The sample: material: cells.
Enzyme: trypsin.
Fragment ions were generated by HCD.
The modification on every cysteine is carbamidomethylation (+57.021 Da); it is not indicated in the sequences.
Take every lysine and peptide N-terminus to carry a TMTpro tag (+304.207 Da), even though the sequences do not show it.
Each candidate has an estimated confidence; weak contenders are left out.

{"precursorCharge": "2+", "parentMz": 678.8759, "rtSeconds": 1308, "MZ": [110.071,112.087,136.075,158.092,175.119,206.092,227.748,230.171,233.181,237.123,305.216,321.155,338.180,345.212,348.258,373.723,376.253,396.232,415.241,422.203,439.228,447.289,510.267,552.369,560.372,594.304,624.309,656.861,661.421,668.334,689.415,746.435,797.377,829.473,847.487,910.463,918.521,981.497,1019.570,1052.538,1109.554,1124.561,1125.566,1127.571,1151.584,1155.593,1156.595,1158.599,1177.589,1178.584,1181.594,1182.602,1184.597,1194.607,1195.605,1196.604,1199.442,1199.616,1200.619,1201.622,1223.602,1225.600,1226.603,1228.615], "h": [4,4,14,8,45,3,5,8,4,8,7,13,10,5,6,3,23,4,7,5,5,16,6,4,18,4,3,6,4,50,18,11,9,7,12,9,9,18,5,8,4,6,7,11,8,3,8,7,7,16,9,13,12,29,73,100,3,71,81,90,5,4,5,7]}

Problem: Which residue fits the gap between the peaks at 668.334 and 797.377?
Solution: Observed difference: 129.043. Matching residue: glutamate (E). Residue mass: 129.043.

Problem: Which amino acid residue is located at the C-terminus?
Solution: The residue is arginine (R).

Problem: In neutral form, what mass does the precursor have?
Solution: From (m/z − 1.00728) × 2 we get 1355.737 Da.

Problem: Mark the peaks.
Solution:
175.119	y(1) +R
338.180	y(2) +Y
439.228	y(3) +T
510.267	y(4) +A
668.334	y(6) +GT
797.377	y(7) +E
910.463	y(8) +L
981.497	y(9) +A
376.253	b(1) +A
447.289	b(2) +A
560.372	b(3) +L
689.415	b(4) +E
746.435	b(5) +G
847.487	b(6) +T
918.521	b(7) +A
1019.570	b(8) +T
158.092	y(1)-17
321.155	y(2)-17
422.203	y(3)-17
829.473	b(6)-18
348.258	a(1)
661.421	a(4)
112.087	R-17 immonium
136.075	Y immonium
305.216	whole tag

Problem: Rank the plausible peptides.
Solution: AALEGTATYR
Conf.: 99%

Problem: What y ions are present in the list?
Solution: y1, y2, y3, y4, y6, y7, y8 and y9.

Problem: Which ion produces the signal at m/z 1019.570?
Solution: That's b(8) at m/z 1019.570, in other words the first 8 residues (AALEGTAT), charge 1+.